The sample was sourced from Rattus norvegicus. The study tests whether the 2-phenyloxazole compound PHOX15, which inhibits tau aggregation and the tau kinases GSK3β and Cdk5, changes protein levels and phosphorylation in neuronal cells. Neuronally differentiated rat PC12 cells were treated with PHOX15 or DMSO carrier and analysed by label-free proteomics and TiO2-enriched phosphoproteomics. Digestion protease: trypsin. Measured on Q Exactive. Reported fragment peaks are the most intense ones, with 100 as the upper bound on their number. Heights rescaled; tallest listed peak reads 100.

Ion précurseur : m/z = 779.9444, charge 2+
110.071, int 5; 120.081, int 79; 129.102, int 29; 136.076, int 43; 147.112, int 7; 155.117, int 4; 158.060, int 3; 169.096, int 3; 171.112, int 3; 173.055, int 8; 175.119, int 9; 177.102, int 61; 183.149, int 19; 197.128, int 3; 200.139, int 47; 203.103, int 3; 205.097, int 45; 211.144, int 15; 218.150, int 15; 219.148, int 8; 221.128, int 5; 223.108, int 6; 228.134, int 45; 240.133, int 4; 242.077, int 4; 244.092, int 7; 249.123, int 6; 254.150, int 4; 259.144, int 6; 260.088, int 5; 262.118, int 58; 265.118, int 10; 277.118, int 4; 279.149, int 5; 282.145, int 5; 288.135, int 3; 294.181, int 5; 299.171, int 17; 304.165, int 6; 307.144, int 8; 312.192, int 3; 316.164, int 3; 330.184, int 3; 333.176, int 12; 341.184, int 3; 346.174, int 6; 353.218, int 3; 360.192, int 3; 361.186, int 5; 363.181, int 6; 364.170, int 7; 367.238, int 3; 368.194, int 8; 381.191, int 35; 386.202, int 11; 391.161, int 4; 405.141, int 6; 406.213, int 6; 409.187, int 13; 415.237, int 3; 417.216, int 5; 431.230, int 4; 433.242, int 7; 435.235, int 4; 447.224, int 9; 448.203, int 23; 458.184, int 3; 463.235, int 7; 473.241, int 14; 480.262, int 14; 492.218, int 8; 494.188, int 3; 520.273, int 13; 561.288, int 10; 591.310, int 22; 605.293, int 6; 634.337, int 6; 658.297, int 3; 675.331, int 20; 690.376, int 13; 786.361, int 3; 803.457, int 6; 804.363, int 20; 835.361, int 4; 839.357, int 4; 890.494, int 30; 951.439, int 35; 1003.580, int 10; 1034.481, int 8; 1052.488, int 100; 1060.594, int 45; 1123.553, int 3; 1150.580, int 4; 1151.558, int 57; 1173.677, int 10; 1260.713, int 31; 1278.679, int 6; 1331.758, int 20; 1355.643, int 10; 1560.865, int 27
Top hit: NLASLGLSLVASGGTAK - very strong
PTMs: none | Chemical formula: C67H119N19O23 | Theoretical neutral mass: 1557.8726 Da | Precursor mass error: +1.0 ppm | Intensity explained: 28% | Bonds covered: 13 of 16 | Residues whose order the peaks leave open: N1-L2, G13-T15
Ion assignments:
* 129.102 = y1-H2O
* 147.112 = y1
* 200.139 = a2
* 218.150 = y2
* 228.134 = b2
* 282.145 = b3-NH3
* 299.171 = b3
* 368.194 = b4-H2O
* 386.202 = b4
* 433.242 = y5
* 520.273 = y6
* 591.310 = y7
* 690.376 = y8
* 803.457 = y9
* 890.494 = y10
* 1003.580 = y11
* 1060.594 = y12
* 1173.677 = y13
* 1260.713 = y14
* 1331.758 = y15